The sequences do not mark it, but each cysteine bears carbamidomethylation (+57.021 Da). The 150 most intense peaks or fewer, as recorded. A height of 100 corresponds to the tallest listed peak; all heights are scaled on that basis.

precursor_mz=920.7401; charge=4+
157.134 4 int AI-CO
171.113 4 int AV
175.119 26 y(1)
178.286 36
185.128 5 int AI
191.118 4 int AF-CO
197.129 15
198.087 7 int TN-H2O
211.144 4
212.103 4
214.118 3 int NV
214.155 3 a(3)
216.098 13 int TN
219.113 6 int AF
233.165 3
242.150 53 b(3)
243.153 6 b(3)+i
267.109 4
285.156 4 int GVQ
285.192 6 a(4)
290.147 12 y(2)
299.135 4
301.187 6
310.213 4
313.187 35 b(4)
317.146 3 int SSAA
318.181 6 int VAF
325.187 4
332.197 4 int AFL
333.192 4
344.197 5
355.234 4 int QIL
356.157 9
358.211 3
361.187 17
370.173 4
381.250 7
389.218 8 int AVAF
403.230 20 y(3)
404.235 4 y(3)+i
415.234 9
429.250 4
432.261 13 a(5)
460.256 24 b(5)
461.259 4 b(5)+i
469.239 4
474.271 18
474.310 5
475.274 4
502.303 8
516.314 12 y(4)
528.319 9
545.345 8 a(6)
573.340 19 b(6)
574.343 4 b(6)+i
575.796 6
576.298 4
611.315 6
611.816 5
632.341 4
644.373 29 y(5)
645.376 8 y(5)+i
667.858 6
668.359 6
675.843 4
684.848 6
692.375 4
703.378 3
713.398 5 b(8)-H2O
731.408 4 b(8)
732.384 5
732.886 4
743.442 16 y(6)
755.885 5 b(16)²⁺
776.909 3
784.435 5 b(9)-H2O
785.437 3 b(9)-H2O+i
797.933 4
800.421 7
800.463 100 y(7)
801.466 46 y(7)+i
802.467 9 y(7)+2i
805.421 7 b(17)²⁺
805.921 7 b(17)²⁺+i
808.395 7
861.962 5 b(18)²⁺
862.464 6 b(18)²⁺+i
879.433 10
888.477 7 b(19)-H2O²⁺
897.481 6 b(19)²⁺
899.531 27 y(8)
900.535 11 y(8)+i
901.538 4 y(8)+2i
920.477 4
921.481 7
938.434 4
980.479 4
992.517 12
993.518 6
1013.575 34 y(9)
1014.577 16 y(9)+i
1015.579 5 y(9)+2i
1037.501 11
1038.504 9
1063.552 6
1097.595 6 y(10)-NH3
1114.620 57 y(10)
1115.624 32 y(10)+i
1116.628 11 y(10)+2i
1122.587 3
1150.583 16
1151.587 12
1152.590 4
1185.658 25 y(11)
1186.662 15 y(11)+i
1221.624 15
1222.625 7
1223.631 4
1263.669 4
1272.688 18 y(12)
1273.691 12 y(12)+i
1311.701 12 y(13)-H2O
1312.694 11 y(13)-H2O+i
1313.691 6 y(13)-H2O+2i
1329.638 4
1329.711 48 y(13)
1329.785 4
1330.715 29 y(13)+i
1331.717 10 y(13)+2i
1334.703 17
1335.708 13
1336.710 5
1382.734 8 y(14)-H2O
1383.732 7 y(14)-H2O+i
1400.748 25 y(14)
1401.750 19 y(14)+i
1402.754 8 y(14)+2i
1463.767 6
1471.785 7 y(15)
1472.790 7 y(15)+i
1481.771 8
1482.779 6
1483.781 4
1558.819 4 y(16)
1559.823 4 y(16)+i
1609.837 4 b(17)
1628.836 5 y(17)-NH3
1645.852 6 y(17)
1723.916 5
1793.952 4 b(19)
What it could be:
1) AAVAFLGTAIDAGHTNVLALQSSAAGSATNVGVQILDR (high, 99%)
Mods: none
Formula: C159H263N47O53
Precursor error: -0.4 ppm
Intensity explained: 69%
Measured neutral mass: 3678.931 Da
Residues the ladder does not order: A1-V3, G7-T8, A9-N16, L20-Q21

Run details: The sample was taken from Escherichia coli. Anti-FLAG pulldown with TEV elution; sulfo-SDA crosslinking (50-1000 µM) with UV stimulation at 365 nm; LysC/trypsin digestion; Superdex peptide SEC fractionation; nanoLC on 50 cm EASY-Spray C18; Orbitrap Fusion Lumos DDA with HCD; xiSEARCH. Conditions of this sample: run type: fraction series; strain: K12; material: affinity pull-down eluate from cell lysate; genotype: SPA-tagged yacL; treatment: anti-FLAG pull-down, bait YacL; extract: sulfo-SDA crosslinked tryptic peptides, peptide size exclusion fraction; fraction: SEC fraction 06. Proteolytic enzyme: trypsin. The peptides were measured on Orbitrap Fusion Lumos.